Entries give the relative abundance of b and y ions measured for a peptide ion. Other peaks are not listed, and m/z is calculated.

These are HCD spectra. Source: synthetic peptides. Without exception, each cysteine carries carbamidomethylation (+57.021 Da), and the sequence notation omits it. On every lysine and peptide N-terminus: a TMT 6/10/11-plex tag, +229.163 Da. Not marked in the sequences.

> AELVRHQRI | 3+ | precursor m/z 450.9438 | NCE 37
[430.25 999] = b2
[543.33 799] = b3
[553.32 559] = y4
[399.76 420] = b5++
[532.31 400] = b7++
[404.75 340] = y6++
[468.28 300] = b6++
[416.26 280] = y3
[642.40 240] = b4
[461.29 200] = y7++
[301.21 190] = b1
[277.16 140] = y4++
[288.20 80] = y2
[525.81 80] = y8++
[132.10 70] = y1
[355.21 60] = y5++
[798.50 50] = b5

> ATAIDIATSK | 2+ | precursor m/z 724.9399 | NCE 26
[701.40 999] = b5
[748.48 809] = y5
[635.39 470] = y4
[863.50 430] = y6
[473.29 420] = b3
[586.38 370] = b4
[301.21 330] = b1
[814.49 320] = b6
[1148.67 320] = y9
[564.36 310] = y3
[376.28 300] = y1
[885.52 270] = b7
[402.26 240] = b2
[463.31 210] = y2
[976.59 180] = y7
[986.57 110] = b8
[1073.60 60] = b9

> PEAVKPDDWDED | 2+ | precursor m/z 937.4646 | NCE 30
[655.87 999] = b8++
[598.36 669] = b7++
[806.42 669] = b10++
[870.95 230] = b11++
[456.27 150] = b2
[626.37 110] = b4
[983.63 110] = b5
[748.91 100] = b9++
[891.30 100] = y7
[527.30 80] = b3
[1248.56 60] = y8
[1418.66 40] = y10
[1347.63 30] = y9
[540.84 20] = b6++

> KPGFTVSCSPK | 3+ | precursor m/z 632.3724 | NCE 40
[473.33 999] = y2
[495.31 529] = b5++
[587.43 519] = b1
[807.42 410] = y5
[376.28 320] = y1
[444.79 300] = b4++
[560.36 270] = y3
[294.22 190] = b1++
[720.39 190] = y4
[544.85 170] = b6++
[1308.68 140] = y10
[371.25 130] = b3++
[906.49 90] = y6
[237.17 80] = y2++
[588.36 80] = b7++
[888.57 80] = b4
[989.62 80] = b5
[1007.54 50] = y7
[668.38 30] = b8++
[711.89 30] = b9++
[741.50 30] = b3
[1088.69 30] = b6
[1154.61 30] = y8
[1175.72 30] = b7
[342.74 20] = b2++
[1211.63 20] = y9
[606.32 10] = y9++
[1335.75 10] = b8
[1422.78 10] = b9

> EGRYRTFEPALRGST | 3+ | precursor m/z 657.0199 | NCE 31
[634.83 999] = b8++
[701.39 659] = y7
[359.21 190] = b1
[446.25 190] = b5++
[805.92 170] = y14++
[570.31 120] = b7++
[1078.55 100] = y10
[699.36 80] = y12++
[977.51 70] = y9
[120.07 60] = y1
[572.34 50] = b3
[718.88 50] = b10++
[830.44 50] = y8
[416.23 40] = b2
[617.83 40] = y11++
[683.36 40] = b9++
[207.10 30] = y2
[775.42 30] = b11++
[351.20 20] = y7++
[496.78 20] = b6++

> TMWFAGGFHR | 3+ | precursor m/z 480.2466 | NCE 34
[573.29 999] = y5
[648.34 949] = b3
[644.33 869] = y6
[462.26 789] = b2
[795.41 310] = b4
[175.12 210] = y1
[287.15 180] = y5++
[331.22 170] = b1
[516.27 170] = y4
[791.39 170] = y7
[322.67 140] = y6++
[312.18 110] = y2
[258.64 70] = y4++
[459.25 70] = y3
[230.13 40] = y3++
[866.44 30] = b5
[396.20 20] = y7++
[980.49 20] = b7
[156.59 10] = y2++

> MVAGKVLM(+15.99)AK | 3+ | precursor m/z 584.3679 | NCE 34
[579.38 999] = b7++
[522.84 450] = b6++
[361.21 310] = b1
[473.30 310] = b5++
[460.28 210] = b2
[695.95 190] = y9++
[447.31 180] = y2
[646.41 180] = y8++
[376.28 140] = y1
[531.32 110] = b3
[594.35 90] = y3
[652.90 80] = b8++
[688.41 80] = b9++
[610.89 70] = y7++
[707.43 70] = y4
[588.34 40] = b4
[806.50 30] = y5
[582.38 20] = y6++

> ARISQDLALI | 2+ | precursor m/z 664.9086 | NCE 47
[450.76 999] = b6++
[900.51 220] = b6
[507.30 60] = b7++
[393.25 40] = b5++
[1013.59 40] = b7
[132.10 30] = y1
[245.19 30] = y2
[457.31 30] = b2
[301.21 20] = b1
[542.82 20] = b8++
[657.42 20] = b4
[785.48 20] = b5

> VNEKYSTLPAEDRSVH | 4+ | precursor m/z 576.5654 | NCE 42
[156.08 999] = y1
[465.29 949] = b4++
[590.34 539] = b6++
[910.44 390] = y8
[546.83 340] = b5++
[640.87 310] = b7++
[813.38 270] = y7
[443.28 260] = b2
[329.24 170] = b1
[572.32 160] = b3
[498.28 140] = y4
[742.35 140] = y6
[613.31 130] = y5
[255.15 60] = y2
[455.72 60] = y8++
[697.41 60] = b8++
[307.16 50] = y5++
[342.18 40] = y3
[654.69 30] = b13+++
[249.64 20] = y4++

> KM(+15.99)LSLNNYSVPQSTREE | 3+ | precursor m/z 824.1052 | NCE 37
[846.40 999] = y7
[638.38 340] = b7++
[1032.50 250] = y9
[423.70 160] = y7++
[467.79 160] = b4++
[621.28 150] = y5
[581.36 140] = b6++
[587.43 140] = b1
[763.43 120] = b9++
[945.46 110] = y8
[719.91 100] = b8++
[749.34 100] = y6
[294.22 90] = b1++
[1195.56 90] = y10
[367.74 60] = b2++
[534.25 60] = y4
[424.28 50] = b3++
[524.34 50] = b5++
[1309.60 50] = y11
[433.20 40] = y3
[1423.64 40] = y12
[148.06 20] = y1
[1536.73 20] = y13
[1623.76 20] = y14
[934.58 10] = b4

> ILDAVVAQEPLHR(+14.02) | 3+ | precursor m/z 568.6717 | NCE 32
[741.47 999] = b5
[536.33 699] = y4
[642.40 589] = b4
[864.47 360] = y7
[793.43 320] = y6
[840.54 290] = b6
[665.37 270] = y5
[571.37 140] = b3
[911.58 130] = b7
[963.54 120] = y8
[432.74 110] = y7++
[189.13 90] = y1
[268.67 80] = y4++
[326.19 50] = y2
[482.27 50] = y8++
[439.28 30] = y3
[1039.63 30] = b8
[1168.68 30] = b9
[343.25 10] = b1
[397.22 10] = y6++